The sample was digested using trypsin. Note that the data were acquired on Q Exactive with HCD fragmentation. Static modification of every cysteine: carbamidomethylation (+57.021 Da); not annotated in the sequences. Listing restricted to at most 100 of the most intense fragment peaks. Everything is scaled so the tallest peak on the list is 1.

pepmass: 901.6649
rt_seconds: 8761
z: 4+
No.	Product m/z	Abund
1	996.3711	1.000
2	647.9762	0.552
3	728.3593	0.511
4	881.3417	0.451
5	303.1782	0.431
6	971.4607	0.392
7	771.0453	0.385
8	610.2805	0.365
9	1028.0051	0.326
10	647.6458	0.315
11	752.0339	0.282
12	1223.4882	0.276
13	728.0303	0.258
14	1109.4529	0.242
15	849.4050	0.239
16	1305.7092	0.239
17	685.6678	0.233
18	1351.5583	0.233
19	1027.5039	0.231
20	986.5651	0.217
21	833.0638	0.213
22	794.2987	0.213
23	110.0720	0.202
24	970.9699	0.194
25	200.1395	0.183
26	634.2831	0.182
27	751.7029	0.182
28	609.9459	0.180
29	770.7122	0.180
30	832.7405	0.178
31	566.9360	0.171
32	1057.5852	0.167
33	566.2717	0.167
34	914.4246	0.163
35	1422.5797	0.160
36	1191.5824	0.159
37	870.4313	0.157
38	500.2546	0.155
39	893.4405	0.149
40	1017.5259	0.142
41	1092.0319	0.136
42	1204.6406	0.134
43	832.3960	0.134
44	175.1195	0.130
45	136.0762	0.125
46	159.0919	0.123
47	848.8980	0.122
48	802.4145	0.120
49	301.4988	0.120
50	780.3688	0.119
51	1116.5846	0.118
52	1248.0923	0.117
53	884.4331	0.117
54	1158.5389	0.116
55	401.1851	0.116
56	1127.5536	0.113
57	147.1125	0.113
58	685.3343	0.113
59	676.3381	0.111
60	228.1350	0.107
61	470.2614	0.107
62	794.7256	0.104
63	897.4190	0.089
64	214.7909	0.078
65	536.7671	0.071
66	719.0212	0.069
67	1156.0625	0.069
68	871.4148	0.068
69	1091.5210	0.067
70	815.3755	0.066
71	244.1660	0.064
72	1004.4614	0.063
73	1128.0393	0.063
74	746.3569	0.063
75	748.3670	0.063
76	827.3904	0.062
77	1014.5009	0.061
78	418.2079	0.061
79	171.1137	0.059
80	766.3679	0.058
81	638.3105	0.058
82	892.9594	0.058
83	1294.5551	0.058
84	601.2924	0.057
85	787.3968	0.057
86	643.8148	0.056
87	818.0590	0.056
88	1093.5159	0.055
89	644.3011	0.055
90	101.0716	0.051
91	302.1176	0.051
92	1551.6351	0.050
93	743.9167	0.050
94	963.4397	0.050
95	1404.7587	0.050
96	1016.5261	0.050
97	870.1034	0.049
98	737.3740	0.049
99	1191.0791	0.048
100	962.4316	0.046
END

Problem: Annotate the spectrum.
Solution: y8 at 996.3711 | b18^3+ M+1 at 647.9762 | b20^3+ M+1 at 728.3593 | y7 at 881.3417 | y2 at 303.1782 | b22^3+ M+1 at 771.0453 | b17^3+ M+1 at 610.2805 | b19^2+ M+1 at 1028.0051 | b18^3+ at 647.6458 | b21^3+ M+1 at 752.0339 | y10 at 1223.4882 | b20^3+ at 728.0303 | y9 at 1109.4529 | b16^2+ M+1 at 849.4050 | b19^3+ M+1 at 685.6678 | y12 at 1351.5583 | b19^2+ at 1027.5039 | y6 at 794.2987 | H immonium at 110.0720 | b18^2+ at 970.9699 | internal-NI-28 at 200.1395 | y5 at 634.2831 | b21^3+ at 751.7029 | b17^3+ at 609.9459 | b22^3+ at 770.7122 | b16^3+ at 566.2717 | b17^2+ at 914.4246 | y13 at 1422.5797 | b20^2+ M+1 at 1092.0319 | b24^3+ at 832.3960 | y1 at 175.1195 | b16^2+ at 848.8980 | b15^2+ at 780.3688 | b24^2+ at 1248.0923 | y3-17 at 401.1851 | b19^3+ at 685.3343 | internal-NI at 228.1350 | precursor-17^4+ at 897.4190 | b11^2+ at 536.7671 | b20^2+ at 1091.5210 | y3 at 418.2079 | a2 at 171.1137 | y11 at 1294.5551 | b13^2+ at 643.8148 | Q immonium at 101.0716 | b25^3+ at 870.1034 | b23^2+ at 1191.0791

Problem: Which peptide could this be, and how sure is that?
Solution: {"TPLHAAAESGHVDICHMLIQAGANIDSCSEDQR": "99%"}

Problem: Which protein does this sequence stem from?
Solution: [histone H3]-lysine(9) N-methyltransferase (EHMT1, A0A3Q2U3H4, Gallus gallus), residues 801 to 833; number of other genes with the same peptide: 3.

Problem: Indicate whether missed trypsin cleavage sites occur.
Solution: Count: 0.